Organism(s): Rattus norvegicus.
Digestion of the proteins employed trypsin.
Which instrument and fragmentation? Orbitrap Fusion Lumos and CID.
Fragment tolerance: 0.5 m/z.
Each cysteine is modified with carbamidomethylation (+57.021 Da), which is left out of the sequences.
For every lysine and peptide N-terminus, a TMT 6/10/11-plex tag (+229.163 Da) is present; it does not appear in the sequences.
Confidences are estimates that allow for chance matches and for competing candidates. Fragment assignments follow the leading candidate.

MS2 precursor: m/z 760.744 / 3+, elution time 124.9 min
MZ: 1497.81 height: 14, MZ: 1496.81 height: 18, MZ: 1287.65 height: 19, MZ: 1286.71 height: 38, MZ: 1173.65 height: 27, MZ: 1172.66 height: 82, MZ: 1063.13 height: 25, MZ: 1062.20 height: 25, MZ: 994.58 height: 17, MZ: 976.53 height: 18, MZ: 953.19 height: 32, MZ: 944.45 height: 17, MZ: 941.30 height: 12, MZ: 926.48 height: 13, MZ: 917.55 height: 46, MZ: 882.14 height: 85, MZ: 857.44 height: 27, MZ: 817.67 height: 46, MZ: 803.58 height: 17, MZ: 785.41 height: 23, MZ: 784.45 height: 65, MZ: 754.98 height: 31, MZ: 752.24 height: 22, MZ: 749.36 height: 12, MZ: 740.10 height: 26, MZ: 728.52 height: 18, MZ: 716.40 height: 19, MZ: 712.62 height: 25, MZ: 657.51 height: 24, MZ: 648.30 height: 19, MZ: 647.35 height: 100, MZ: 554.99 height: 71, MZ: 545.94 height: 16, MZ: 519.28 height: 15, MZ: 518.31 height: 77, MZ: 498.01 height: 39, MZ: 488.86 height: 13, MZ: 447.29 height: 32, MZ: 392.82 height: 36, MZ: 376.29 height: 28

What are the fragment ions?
{"376.29": "y1", "392.82": "y5(2+)", "447.29": "y2", "498.01": "y7(2+)", "518.31": "y3", "519.28": "y3+i", "545.94": "y8-H2O(2+)", "554.99": "y8(2+)", "647.35": "y4", "648.30": "y4+i", "657.51": "b4", "712.62": "y11(2+)", "728.52": "b5", "740.10": "b12-H2O(2+)", "749.36": "b12(2+)", "754.98": "precursor-H2O(3+)", "784.45": "y5", "785.41": "y5+i", "803.58": "y13-H2O(2+)", "817.67": "b13(2+)", "857.44": "b6", "882.14": "b14(2+)", "917.55": "b15(2+)", "926.48": "b7-H2O", "941.30": "y15(2+)", "944.45": "b7", "953.19": "b16(2+)", "976.53": "y16(2+) or y7-H2O", "994.58": "y7", "1172.66": "b9", "1173.65": "b9+i", "1286.71": "b10", "1287.65": "b10+i", "1496.81": "b12", "1497.81": "b12+i"}

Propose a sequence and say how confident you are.
VAEQAESIDNPLHEAAK, 0.99

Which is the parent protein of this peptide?
Osteoclast-stimulating factor 1 (Ostf1, Q6P686), residues 66 to 82.

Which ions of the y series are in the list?
y1, y2, y3, y4, y5, y7, y8, y11 and y15.

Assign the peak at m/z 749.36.
The signal at m/z 749.36 corresponds to b12(2+), namely the first 12 residues (VAEQAESIDNPL), charge 2+.